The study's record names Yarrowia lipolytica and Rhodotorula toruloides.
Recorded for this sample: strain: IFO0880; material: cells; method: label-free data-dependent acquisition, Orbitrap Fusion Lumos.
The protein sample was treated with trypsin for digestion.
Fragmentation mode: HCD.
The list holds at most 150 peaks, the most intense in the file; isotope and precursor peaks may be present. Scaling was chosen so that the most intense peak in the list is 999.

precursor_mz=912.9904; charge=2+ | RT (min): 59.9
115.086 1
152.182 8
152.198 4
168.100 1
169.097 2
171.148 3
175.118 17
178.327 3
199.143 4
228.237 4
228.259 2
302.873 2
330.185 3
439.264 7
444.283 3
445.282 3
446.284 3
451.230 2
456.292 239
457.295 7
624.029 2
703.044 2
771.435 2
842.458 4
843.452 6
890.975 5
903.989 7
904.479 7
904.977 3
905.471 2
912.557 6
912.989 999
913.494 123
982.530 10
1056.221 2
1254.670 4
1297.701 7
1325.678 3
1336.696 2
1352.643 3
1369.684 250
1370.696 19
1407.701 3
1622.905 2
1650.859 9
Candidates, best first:
  VVMAATNRPNSIDPALR 90%
Mods: none; Monoisotopic mass: 1823.9676 Da; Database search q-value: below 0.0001; Specificity: one end was not made by the enzyme; Stretches of unproven order: A4-R8, P9-N10, S11-I12, P14-L16
Peaks accounted for: precursor++ = 912.989 | b_13 = 1369.684 | y_4 = 456.292 | precursor++ 13C = 913.494 | b_13 13C = 1370.696 | y_1 = 175.118 | y_9 = 982.530 | b_16 = 1650.859 | precursor-H2O++ = 903.989 | precursor-NH3++ = 904.479 | y_4 13C = 457.295 | y_4-NH3 = 439.264 | b_8 = 843.452 | b_2 = 199.143 | b_12 = 1254.670 | a_2 = 171.148 | b_3 = 330.185 | precursor-NH3++ 13C = 904.977 | y_12-NH3 = 1336.696 | int. PA = 169.097 | precursor-NH3++ 13C2 = 905.471 | y_7 = 771.435